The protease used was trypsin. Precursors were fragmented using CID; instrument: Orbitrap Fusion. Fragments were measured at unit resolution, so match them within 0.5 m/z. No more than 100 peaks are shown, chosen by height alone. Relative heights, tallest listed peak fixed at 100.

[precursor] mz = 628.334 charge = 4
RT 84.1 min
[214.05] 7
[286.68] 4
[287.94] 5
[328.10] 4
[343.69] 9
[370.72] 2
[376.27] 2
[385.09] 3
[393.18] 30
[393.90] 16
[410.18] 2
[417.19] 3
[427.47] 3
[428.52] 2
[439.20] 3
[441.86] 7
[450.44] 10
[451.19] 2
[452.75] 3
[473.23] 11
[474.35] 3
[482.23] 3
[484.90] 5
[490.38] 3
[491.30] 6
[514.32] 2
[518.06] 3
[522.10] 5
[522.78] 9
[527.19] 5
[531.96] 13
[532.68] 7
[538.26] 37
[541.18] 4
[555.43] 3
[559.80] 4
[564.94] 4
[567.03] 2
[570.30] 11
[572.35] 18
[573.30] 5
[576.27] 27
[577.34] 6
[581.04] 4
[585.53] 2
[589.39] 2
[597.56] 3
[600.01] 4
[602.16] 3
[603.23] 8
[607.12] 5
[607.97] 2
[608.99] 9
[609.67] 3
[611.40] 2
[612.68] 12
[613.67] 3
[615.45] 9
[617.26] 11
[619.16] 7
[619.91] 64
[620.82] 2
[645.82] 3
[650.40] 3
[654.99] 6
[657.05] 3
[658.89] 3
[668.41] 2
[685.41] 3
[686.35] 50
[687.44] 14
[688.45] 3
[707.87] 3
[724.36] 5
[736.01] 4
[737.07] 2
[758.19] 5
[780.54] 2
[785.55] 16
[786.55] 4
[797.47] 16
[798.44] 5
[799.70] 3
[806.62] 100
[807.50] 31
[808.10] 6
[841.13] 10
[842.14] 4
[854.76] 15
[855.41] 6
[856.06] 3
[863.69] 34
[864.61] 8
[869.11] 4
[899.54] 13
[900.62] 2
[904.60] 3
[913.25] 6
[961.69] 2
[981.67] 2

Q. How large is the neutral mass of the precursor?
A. From (m/z − 1.00728) × 4 we get 2509.307 Da.

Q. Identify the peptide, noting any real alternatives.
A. [TMT6plex]-GSVVNVNPTNTRPQSDTPEIR
Conf.: 0.99

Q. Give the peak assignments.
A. 343.69 = b5 2+, 417.19 = y3, 450.44 = b7 2+, 473.23 = b3, 474.35 = b3 M+1, 514.32 = y4, 538.26 = y14 3+, 572.35 = b4, 573.30 = b4 M+1, 576.27 = y15 3+, 608.99 = y16 3+, 615.45 = y5, 686.35 = b5, 687.44 = b5 M+1, 785.55 = b6, 786.55 = b6 M+1, 797.47 = y14-H2O 2+, 806.62 = y14 2+, 863.69 = y15 2+, 899.54 = b7, 900.62 = b7 M+1

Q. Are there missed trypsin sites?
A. Count: 0.

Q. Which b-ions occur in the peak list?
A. b3, b4, b5, b6 and b7.

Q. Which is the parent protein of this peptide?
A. Mitogen-activated protein kinase kinase kinase kinase 4 (MAP4K4, O95819), residues 899 to 919.